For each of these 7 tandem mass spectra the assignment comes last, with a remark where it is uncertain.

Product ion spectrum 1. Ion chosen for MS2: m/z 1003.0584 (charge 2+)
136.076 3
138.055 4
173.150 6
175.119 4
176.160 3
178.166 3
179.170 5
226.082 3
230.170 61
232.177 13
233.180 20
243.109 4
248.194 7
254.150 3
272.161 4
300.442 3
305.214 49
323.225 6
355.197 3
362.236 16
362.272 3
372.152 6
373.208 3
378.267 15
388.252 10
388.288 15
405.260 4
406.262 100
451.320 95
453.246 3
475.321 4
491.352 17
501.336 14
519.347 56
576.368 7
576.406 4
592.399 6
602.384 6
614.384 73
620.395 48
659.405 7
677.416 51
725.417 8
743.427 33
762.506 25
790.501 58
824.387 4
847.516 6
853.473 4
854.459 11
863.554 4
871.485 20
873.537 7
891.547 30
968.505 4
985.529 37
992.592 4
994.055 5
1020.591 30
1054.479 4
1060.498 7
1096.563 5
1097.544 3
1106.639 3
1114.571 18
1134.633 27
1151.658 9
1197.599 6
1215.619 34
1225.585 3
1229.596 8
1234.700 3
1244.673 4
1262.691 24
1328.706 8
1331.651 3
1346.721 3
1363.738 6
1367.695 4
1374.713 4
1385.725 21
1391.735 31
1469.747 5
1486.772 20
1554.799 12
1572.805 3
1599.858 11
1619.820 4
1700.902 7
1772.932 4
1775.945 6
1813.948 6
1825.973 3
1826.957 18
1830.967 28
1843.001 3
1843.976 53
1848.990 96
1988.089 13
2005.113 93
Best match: [TMTpro]-TITGLTENQEYK[TMTpro]
Estimated probability: 0.99
Lower-ranked matches: -
Modified residues: a TMTpro tag on the N-terminus and a TMTpro tag on K12; Mass error: -0.1 ppm; Backbone bonds with an ion: 11 of 11; Source protein: Titin (TTN, Q8WZ42); Taxon: Homo sapiens
Fragment annotation: 136.076 is imm. Y, 243.109 is NQ internal, 254.150 is ITG-H2O internal, 272.161 is ITG internal, 305.214 is cleaved tag, 372.152 is ENQ internal, 373.208 is TGLT internal, 378.267 is a1+, 406.262 is b1+, 451.320 is y1+, 491.352 is a2+, 501.336 is b2-H2O+, 519.347 is b2+, 592.399 is a3+, 602.384 is b3-H2O+, 614.384 is y2+, 620.395 is b3+, 659.405 is b4-H2O+, 677.416 is b4+, 725.417 is y3-H2O+, 743.427 is y3+, 762.506 is a5+, 790.501 is b5+, 853.473 is y4-H2O+, 854.459 is y4-NH3+, 863.554 is a6+, 871.485 is y4+, 873.537 is b6-H2O+, 891.547 is b6+, 968.505 is y5-NH3+, 985.529 is y5+, 992.592 is a7+, 994.055 is precursor-H2O++, 1020.591 is b7+, 1096.563 is y6-H2O+, 1097.544 is y6-NH3+, 1106.639 is a8+, 1114.571 is y6+, 1134.633 is b8+, 1197.599 is y7-H2O+, 1215.619 is y7+, 1234.700 is a9+, 1244.673 is b9-H2O+, 1262.691 is b9+, 1328.706 is y8+, 1363.738 is a10+, 1374.713 is b10-NH3+, 1385.725 is y9+, 1391.735 is b10+, 1469.747 is y10-NH3+, 1486.772 is y10+, 1554.799 is b11+, 1599.858 is y11+, 2005.113 is precursor+

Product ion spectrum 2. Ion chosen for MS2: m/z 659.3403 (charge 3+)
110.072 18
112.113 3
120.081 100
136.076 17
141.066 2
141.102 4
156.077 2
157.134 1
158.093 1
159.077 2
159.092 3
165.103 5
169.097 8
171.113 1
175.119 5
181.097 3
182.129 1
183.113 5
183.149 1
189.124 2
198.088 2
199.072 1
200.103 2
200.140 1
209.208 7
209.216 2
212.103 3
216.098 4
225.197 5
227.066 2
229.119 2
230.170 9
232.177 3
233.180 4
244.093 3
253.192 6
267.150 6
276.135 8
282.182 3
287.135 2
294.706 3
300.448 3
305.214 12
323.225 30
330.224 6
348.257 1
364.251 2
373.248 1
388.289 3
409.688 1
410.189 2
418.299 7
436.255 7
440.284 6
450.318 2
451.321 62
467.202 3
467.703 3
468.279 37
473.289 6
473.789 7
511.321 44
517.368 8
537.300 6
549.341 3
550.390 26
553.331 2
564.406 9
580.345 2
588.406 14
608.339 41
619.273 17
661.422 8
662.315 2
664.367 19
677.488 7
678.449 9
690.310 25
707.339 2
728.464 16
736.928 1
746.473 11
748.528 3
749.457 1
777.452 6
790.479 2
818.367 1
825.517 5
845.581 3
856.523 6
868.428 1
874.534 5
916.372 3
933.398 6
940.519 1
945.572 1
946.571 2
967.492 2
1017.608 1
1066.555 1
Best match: [+304.2071]-YC[+47.9847]AQDAFFQVK[+304.2071]
Estimated probability: 0.40
Lower-ranked matches: another sequence or form (0.60)
Fragment annotation: 120.081 is imm. F, 136.076 is imm. Y, 200.103 is AQ internal, 216.098 is QD-CO internal, 244.093 is QD internal, 276.135 is FQ internal, 305.214 is cleaved tag, 440.284 is a1+, 451.321 is y1+, 468.279 is b1+, 550.390 is y2+, 619.273 is b2+, 661.422 is y3-NH3+, 662.315 is a3+, 678.449 is y3+, 690.310 is b3+, 818.367 is b4+, 825.517 is y4+, 916.372 is b5-NH3+, 933.398 is b5+

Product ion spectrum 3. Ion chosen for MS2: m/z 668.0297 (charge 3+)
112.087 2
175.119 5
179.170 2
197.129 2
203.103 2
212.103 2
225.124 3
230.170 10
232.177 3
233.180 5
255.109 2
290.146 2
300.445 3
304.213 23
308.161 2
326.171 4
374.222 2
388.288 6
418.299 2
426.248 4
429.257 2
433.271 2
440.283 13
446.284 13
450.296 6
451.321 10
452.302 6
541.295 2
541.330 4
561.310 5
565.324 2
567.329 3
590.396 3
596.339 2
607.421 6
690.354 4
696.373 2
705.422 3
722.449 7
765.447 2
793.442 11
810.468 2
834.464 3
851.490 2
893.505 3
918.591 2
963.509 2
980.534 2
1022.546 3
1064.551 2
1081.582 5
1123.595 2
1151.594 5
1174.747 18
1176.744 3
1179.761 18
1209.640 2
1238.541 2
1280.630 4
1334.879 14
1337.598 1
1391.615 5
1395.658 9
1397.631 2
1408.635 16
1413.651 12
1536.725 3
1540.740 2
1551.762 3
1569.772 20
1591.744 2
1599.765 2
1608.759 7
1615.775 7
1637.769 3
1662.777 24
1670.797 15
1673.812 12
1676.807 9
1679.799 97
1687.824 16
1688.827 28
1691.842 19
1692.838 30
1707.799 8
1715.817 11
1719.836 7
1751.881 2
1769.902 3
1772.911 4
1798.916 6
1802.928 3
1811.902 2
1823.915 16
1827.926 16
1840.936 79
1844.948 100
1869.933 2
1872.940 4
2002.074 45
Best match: [TMTpro]-E[Dehydrated]LTYQTEEDRK[TMTpro]
Estimated probability: 0.30
Lower-ranked matches: [TMTpro]-ELT[Dehydrated]YQTEEDRK[TMTpro] (0.05); another sequence or form (0.65)
Same sequence; the site is what is uncertain.
Fragment annotation under the best match: 112.087 is imm. R-NH3, 304.213 is y2++, 426.248 is y4++, 451.321 is y1+, 541.295 is y6++, 590.396 is y2-NH3+, 607.421 is y2+, 705.422 is y3-NH3+, 722.449 is y3+, 765.447 is a4+, 793.442 is b4+, 834.464 is y4-NH3+, 851.490 is y4+, 963.509 is y5-NH3+, 980.534 is y5+, 1022.546 is b6+, 1064.551 is y6-NH3+, 1081.582 is y6+, 1123.595 is a7+, 1151.594 is b7+, 1209.640 is y7+, 1280.630 is b8+, 1395.658 is b9+, 1551.762 is b10+, 2002.074 is precursor+

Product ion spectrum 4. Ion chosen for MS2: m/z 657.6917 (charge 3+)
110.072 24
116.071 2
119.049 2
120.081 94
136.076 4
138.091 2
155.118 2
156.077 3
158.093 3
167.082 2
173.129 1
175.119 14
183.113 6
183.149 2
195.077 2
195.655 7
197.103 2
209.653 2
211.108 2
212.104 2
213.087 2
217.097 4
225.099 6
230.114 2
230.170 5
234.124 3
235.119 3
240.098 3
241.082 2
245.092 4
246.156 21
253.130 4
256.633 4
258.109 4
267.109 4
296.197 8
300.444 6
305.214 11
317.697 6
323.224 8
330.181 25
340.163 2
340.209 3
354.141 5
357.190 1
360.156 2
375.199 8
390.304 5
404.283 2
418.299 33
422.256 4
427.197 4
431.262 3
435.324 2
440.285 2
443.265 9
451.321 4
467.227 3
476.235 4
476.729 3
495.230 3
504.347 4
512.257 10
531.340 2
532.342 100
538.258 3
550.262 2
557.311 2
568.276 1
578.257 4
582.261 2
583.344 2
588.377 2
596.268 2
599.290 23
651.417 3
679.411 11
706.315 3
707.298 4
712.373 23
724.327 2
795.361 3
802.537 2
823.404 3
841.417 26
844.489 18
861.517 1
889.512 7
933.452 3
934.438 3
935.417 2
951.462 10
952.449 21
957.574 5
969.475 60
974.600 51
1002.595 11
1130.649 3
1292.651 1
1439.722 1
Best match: [TMTpro]-LNFD[Dehydrated]LIQELSHEAR
Estimated probability: 0.90
Lower-ranked matches: -
Modified residues: a TMTpro tag on the N-terminus and dehydration on D4; Mass error: -0.7 ppm; Backbone bonds with an ion: 12 of 13; Source protein: Myosin-binding protein C, cardiac-type (MYBPC3, Q14896); Taxon: Homo sapiens
Fragment annotation: 110.072 is imm. H, 120.081 is imm. F, 158.093 is y1-NH3+, 175.119 is y1+, 183.113 is D[Dehydrated]L-CO internal, 197.103 is SH-CO internal, 211.108 is D[Dehydrated]L internal, 217.097 is FD[Dehydrated]-CO internal, 225.099 is SH internal, 230.114 is QE-CO internal, 240.098 is QE-H2O internal, 245.092 is FD[Dehydrated] internal, 246.156 is y2+, 256.633 is y4++, 258.109 is QE internal, 267.109 is HE internal, 305.214 is cleaved tag, 354.141 is SHE internal, 357.190 is y3-H2O+, 375.199 is y3+, 390.304 is a1+, 418.299 is b1+, 467.227 is ELSH internal, 476.235 is y8-H2O++, 476.729 is y8-NH3++, 495.230 is y4-NH3+, 504.347 is a2+, 512.257 is y4+, 532.342 is b2+, 582.261 is y5-NH3+, 599.290 is y5+, 651.417 is a3+, 679.411 is b3+, 712.373 is y6+, 823.404 is y7-H2O+, 841.417 is y7+, 861.517 is a5+, 889.512 is b5+, 951.462 is y8-H2O+, 952.449 is y8-NH3+, 969.475 is y8+, 974.600 is a6+, 1002.595 is b6+, 1130.649 is b7+, 1292.651 is y11+, 1439.722 is y12+

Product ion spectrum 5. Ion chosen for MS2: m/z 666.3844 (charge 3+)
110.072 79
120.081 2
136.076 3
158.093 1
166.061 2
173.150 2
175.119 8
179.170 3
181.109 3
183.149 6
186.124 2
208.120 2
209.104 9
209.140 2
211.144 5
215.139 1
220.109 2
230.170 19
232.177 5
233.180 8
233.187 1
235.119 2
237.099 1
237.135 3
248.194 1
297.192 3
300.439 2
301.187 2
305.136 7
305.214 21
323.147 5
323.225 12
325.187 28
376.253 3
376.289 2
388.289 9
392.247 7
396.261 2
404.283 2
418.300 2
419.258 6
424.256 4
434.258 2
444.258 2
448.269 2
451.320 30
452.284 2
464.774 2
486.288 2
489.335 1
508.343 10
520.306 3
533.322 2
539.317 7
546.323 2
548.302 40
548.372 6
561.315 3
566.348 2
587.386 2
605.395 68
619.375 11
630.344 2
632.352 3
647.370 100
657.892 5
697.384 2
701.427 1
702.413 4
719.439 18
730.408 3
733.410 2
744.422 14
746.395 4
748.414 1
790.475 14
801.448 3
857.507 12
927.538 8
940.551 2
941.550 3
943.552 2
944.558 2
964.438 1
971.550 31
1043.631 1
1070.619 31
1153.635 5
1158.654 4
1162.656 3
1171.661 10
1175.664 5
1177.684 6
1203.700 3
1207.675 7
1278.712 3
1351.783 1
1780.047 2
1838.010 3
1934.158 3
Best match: [TMTpro]-NQ[Deamidated]VPINVHANPGK[TMTpro]
Estimated probability: 0.95
Lower-ranked matches: -
Modified residues: a TMTpro tag on the N-terminus, deamidation on Q2 and a TMTpro tag on K13; Mass error: -1.9 ppm; Backbone bonds with an ion: 12 of 12; Source protein: Myomesin-1 (MYOM1, P52179); Taxon: Homo sapiens
Fragment annotation: 110.072 is imm. H, 181.109 is HA-CO internal, 183.149 is PI-CO internal, 209.104 is HA internal, 209.140 is VH-CO internal, 211.144 is PI internal, 237.135 is VH internal, 305.214 is cleaved tag, 323.147 is HAN internal, 325.187 is PIN internal, 419.258 is b1+, 424.256 is VPIN internal, 451.320 is y1+, 508.343 is y2+, 520.306 is a2+, 548.302 is b2+, 561.315 is PINVH internal, 587.386 is y3-H2O+, 605.395 is y3+, 619.375 is a3+, 630.344 is b3-NH3+, 632.352 is PINVHA internal, 647.370 is b3+, 701.427 is y4-H2O+, 702.413 is y4-NH3+, 719.439 is y4+, 744.422 is b4+, 790.475 is y5+, 857.507 is b5+, 927.538 is y6+, 943.552 is a6+, 944.558 is a6+ 13C, 971.550 is b6+, 1070.619 is b7+, 1207.675 is b8+, 1278.712 is b9+

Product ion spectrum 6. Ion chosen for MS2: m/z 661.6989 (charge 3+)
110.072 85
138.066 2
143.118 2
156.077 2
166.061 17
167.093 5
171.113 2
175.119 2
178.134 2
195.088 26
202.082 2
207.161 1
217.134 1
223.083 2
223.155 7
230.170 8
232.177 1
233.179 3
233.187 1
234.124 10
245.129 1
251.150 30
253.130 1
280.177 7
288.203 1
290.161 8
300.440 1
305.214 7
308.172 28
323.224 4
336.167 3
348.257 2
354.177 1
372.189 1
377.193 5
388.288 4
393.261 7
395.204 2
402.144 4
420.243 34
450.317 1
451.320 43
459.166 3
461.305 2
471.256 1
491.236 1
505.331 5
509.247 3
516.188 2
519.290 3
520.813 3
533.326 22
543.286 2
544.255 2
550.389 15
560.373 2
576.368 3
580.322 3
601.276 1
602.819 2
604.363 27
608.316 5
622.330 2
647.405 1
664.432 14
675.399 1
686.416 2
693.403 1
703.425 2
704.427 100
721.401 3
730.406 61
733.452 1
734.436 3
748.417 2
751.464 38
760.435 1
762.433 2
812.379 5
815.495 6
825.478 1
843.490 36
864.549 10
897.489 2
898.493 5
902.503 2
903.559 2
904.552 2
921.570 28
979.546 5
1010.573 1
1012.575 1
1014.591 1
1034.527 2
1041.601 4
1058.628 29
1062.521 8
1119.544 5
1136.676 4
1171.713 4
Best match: [+304.2071]-DLAGC[+47.9847]IHGLSNVK[+304.2071]
Estimated probability: 0.40
Lower-ranked matches: another sequence or form (0.60)
Fragment annotation: 110.072 is imm. H, 143.118 is GL-CO internal, 167.093 is HG-CO internal, 171.113 is GL internal, 195.088 is HG internal, 202.082 is SN internal, 223.155 is IH-CO internal, 251.150 is IH internal, 305.214 is cleaved tag, 308.172 is IHG internal, 372.189 is GLSN internal, 395.204 is HGLS internal, 402.144 is C[+47.9847]IH internal, 420.243 is b1+, 451.320 is y1+, 459.166 is GC[+47.9847]IH internal, 505.331 is a2+, 520.813 is y7-H2O++, 533.326 is b2+, 550.389 is y2+, 576.368 is a3+, 604.363 is b3+, 647.405 is y3-NH3+, 664.432 is y3+, 733.452 is y4-H2O+, 734.436 is y4-NH3+, 751.464 is y4+, 812.379 is b5+, 864.549 is y5+, 903.559 is y6-H2O+, 904.552 is y6-NH3+, 921.570 is y6+, 1034.527 is a7+, 1041.601 is y7-NH3+, 1058.628 is y7+, 1062.521 is b7+, 1119.544 is b8+, 1171.713 is y8+

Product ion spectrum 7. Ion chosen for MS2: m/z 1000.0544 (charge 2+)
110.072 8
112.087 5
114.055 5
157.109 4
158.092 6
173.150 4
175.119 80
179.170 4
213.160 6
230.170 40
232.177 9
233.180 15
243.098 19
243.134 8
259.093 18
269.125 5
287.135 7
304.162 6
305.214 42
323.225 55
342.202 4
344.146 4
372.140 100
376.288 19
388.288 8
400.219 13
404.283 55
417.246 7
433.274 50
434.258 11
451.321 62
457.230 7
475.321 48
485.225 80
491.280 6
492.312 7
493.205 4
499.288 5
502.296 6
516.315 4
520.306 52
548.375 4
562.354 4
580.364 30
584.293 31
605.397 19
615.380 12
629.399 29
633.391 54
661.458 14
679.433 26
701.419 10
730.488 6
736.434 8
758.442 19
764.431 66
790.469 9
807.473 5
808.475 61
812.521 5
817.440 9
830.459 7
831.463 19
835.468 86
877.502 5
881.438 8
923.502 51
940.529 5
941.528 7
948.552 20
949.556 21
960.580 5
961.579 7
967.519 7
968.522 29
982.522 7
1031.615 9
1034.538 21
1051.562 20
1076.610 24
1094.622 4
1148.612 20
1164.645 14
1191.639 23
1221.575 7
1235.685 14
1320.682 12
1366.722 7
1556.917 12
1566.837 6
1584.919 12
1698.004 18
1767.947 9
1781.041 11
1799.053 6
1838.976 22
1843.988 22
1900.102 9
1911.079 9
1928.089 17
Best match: [TMTpro]-QSIMAIQN[Deamidated]EVEK[TMTpro]
Estimated probability: 0.99
Lower-ranked matches: -
Modified residues: a TMTpro tag on the N-terminus, deamidation on N8 and a TMTpro tag on K12; Mass error: -0.5 ppm; Backbone bonds with an ion: 11 of 11; Source protein: Alpha-actinin-2 (ACTN2, P35609); Taxon: Homo sapiens
Fragment annotation: 305.214 is cleaved tag, 344.146 is N[Deamidated]EV internal, 433.274 is b1+, 451.321 is y1+, 492.312 is a2+, 502.296 is b2-H2O+, 520.306 is b2+, 562.354 is y2-H2O+, 580.364 is y2+, 605.397 is a3+, 615.380 is b3-H2O+, 633.391 is b3+, 679.433 is y3+, 736.434 is a4+, 764.431 is b4+, 790.469 is y4-H2O+, 807.473 is a5+, 808.475 is y4+, 835.468 is b5+, 923.502 is y5+, 948.552 is b6+, 949.556 is b6+ 13C, 1034.538 is y6-NH3+, 1051.562 is y6+, 1076.610 is b7+, 1164.645 is y7+, 1191.639 is b8+, 1235.685 is y8+, 1320.682 is b9+, 1366.722 is y9+, 1566.837 is y11+

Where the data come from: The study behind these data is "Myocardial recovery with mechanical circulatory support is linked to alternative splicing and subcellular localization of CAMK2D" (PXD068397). The sample is from Homo sapiens. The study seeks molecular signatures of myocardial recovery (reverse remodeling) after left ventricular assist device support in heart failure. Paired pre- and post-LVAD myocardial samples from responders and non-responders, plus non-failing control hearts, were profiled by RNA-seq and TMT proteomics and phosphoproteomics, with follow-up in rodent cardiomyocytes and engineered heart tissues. Peptides were generated by digestion with trypsin. Data acquired on Q Exactive HF-X. Fragment m/z values are singly charged equivalents where a charge could be assigned, and as recorded otherwise.